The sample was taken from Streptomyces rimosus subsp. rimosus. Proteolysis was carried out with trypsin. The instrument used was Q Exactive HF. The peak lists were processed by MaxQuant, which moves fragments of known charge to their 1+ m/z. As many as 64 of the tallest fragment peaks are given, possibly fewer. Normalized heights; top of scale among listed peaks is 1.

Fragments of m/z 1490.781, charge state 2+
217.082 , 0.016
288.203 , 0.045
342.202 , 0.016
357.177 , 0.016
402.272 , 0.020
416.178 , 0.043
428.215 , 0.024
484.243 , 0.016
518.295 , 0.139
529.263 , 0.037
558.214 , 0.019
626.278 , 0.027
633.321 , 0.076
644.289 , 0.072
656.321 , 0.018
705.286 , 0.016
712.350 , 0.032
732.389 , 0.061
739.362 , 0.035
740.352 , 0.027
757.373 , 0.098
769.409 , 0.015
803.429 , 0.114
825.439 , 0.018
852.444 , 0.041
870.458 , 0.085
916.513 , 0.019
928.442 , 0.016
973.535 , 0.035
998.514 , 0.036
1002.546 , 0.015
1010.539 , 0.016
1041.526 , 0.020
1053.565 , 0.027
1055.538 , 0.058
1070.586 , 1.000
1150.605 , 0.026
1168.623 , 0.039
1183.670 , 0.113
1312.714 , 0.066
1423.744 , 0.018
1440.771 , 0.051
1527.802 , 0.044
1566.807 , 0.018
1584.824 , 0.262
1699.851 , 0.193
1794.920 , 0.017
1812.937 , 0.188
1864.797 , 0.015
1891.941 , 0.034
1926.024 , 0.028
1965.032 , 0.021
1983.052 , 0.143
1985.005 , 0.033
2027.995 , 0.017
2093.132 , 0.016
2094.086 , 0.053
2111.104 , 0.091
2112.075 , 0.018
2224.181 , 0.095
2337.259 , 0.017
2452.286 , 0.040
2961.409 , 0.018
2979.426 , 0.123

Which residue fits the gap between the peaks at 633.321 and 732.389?
A residue mass of 99.068, that of valine (V), matches the observed gap of 99.068.

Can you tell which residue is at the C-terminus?
The residue is arginine (R).

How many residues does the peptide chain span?
Number of residues: 28.

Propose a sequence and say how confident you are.
TDAQLDLLQGLLDGSQEIPGLAVDTELR 99%

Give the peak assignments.
b2+ = 217.082 | y2+ = 288.203 | LDL internal = 342.202 | QLD internal = 357.177 | b4+ = 416.178 | DAQL internal = 428.215 | y4+ = 518.295 | b5+ = 529.263 | b6-H2O+ = 626.278 | y5+ = 633.321 | b6+ = 644.289 | y6+ = 732.389 | b7-H2O+ = 739.362 | b7-NH3+ = 740.352 | b7+ = 757.373 | y7+ = 803.429 | b8-H2O+ = 852.444 | b8+ = 870.458 | y8+ = 916.513 | y9+ = 973.535 | b9+ = 998.514 | y10-NH3+ = 1053.565 | b10+ = 1055.538 | y10+ = 1070.586 | b11-H2O+ = 1150.605 | b11+ = 1168.623 | y11+ = 1183.670 | y12+ = 1312.714 | y13-NH3+ = 1423.744 | y13+ = 1440.771 | y14+ = 1527.802 | y15-H2O+ = 1566.807 | y15+ = 1584.824 | y16+ = 1699.851 | y17-H2O+ = 1794.920 | y17+ = 1812.937 | y18+ = 1926.024 | y19-H2O+ = 1965.032 | y19+ = 1983.052 | y20-NH3+ = 2094.086 | y20+ = 2111.104 | y21+ = 2224.181 | y22+ = 2337.259 | y23+ = 2452.286

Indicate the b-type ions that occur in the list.
b2, b4, b5, b6, b7, b8, b9, b10 and b11.

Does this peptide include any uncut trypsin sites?
No, none.

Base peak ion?
m/z 1070.586: y10+, the last 10 residues (PGLAVDTELR), charge 1+.

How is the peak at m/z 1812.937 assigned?
m/z 1812.937 = y17+; the last 17 residues (LDGSQEIPGLAVDTELR), charge 1+.